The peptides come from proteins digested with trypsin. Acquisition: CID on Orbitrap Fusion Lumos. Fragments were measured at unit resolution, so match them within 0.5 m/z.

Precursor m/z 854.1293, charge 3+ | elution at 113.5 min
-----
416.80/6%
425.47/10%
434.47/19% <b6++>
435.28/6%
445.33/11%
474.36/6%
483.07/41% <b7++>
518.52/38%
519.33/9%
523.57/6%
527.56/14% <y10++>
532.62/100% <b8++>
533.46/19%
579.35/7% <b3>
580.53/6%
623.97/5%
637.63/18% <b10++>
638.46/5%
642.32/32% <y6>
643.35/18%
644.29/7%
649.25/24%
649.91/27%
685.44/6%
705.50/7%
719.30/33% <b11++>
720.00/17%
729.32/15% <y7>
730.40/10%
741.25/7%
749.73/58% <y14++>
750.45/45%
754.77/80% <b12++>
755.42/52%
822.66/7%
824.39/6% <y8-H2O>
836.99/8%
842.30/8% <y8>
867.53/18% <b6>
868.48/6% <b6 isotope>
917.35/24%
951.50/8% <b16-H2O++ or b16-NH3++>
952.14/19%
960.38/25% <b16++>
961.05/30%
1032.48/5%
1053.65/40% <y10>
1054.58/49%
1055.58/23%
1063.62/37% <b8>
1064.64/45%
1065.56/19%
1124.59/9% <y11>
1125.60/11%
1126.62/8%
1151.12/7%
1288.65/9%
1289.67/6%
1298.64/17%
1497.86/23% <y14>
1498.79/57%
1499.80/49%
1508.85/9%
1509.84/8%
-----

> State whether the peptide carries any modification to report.
Yes, the following: a TMT 6/10/11-plex tag on the N-terminus.

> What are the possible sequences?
{"(+229.16)-VLHSSNPVPLYAPNLSPPADSR": "99%"}